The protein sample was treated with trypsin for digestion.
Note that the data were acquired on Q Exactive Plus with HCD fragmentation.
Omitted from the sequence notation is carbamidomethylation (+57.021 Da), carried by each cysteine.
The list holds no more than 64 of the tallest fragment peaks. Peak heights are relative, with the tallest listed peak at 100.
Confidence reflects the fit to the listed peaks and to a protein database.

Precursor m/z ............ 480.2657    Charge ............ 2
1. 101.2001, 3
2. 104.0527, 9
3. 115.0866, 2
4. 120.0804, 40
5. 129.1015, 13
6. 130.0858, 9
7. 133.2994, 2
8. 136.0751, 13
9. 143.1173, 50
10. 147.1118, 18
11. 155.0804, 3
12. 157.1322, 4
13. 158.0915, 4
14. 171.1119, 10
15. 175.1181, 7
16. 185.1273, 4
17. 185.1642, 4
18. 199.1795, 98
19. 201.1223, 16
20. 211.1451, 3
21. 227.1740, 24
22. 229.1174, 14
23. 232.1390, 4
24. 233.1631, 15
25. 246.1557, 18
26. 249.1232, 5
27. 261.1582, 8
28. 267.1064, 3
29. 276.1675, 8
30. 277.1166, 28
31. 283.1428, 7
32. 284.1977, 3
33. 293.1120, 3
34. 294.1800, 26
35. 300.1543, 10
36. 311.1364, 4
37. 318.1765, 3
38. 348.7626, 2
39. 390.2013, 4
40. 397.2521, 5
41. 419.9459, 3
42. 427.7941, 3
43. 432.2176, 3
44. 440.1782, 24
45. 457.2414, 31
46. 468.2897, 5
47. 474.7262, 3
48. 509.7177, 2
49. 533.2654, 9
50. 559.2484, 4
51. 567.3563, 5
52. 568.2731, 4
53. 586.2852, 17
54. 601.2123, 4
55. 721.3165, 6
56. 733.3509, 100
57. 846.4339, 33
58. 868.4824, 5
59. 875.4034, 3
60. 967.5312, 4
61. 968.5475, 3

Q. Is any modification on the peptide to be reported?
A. No.

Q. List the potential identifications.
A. LLFEYFK [0.99]

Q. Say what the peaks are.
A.
y5 733.35
a2 199.18
immonium F 120.08
y6 846.43
y3 457.24
int FE 277.12
y2 294.18
b2 227.17
int FEY 440.18
y1 147.11
y4 586.29
int LF-CO 233.16
y1-H2O 129.10
immonium Y 136.08
y1-NH3 130.09
y2-H2O 276.17
int LF 261.16
int YF-CO 283.14
int FE-CO 249.12
y4-H2O 568.27
int YF 311.14
int LFE 390.20
int EY 293.11

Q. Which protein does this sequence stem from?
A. glutamate synthase (NADH) (Mp_1g25420, A0AAF6AU64), residues 661 to 667 (other genes whose proteins hold it: 1).

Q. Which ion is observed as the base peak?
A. m/z 733.3509 is due to y5, that is, the last 5 residues (FEYFK), charge 1+.

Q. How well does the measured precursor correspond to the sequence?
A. Against the calculated m/z of 480.2655, the error is +0.5 ppm.

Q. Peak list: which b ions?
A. b2.